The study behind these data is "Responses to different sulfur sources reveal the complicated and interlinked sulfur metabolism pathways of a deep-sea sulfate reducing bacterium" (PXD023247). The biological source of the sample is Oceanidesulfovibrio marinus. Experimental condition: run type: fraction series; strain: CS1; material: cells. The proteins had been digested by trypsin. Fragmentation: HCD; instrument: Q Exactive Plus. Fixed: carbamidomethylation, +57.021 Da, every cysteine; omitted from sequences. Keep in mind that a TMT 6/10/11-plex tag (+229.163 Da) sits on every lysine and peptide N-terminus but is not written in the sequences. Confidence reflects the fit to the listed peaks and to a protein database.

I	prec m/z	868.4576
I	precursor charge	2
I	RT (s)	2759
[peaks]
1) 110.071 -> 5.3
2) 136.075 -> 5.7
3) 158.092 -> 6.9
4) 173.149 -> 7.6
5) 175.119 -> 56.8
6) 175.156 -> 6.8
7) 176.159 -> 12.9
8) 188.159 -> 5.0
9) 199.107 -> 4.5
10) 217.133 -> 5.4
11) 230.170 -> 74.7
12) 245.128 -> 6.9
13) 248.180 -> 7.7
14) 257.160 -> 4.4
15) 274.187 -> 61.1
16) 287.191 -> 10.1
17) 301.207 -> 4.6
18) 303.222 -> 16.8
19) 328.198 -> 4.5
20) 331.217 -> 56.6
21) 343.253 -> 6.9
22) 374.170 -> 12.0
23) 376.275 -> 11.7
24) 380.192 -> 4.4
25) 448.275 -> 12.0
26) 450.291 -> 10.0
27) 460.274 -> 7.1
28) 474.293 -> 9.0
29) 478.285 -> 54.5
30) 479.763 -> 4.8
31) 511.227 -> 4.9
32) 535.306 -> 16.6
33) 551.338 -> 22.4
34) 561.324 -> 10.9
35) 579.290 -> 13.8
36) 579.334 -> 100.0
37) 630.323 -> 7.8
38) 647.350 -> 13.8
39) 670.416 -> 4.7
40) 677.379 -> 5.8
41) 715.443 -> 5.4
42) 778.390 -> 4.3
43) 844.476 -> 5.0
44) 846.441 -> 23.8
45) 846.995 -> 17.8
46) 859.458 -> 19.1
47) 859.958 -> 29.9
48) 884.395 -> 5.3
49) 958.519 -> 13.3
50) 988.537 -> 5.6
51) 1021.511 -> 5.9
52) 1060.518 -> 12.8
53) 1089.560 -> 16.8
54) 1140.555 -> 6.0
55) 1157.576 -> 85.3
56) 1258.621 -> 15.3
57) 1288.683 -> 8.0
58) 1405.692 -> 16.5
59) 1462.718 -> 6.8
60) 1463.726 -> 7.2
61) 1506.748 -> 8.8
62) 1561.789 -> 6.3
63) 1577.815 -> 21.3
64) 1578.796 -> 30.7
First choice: TFTPPANMPFEVR, 0.99
Chemical formula: C77[13C]4H123N18[15N]O21S | Theoretical neutral mass: 1734.8966 Da | Cleavages seen: 9 of 12 | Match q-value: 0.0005 | Protein's organism: Oceanidesulfovibrio marinus
Ion assignments: 579.334 b3 | 1157.576 y10 | 230.170 tag ion | 274.187 y2 | 175.119 y1 | 331.217 b1 | 478.285 b2 | 551.338 a3 | 1089.560 b8 | 303.222 a1 | 1405.692 y12 | 1258.621 y11 | 647.350 y5 | 579.290 y10 2+ | 958.519 b7 | 1060.518 y9 | 374.170 internal PFE | 561.324 b3-H2O | 450.291 a2 | 630.323 y5-NH3 | 1463.726 b11 13C | 460.274 b2-H2O | 245.128 internal PF | 158.092 y1-NH3 | 1462.718 b11 | 1561.789 b12 | 1140.555 y10-NH3 | 217.133 internal PF-CO | 844.476 b6 | 199.107 internal TP | 257.160 y2-NH3 | 380.192 internal PPAN | 778.390 y6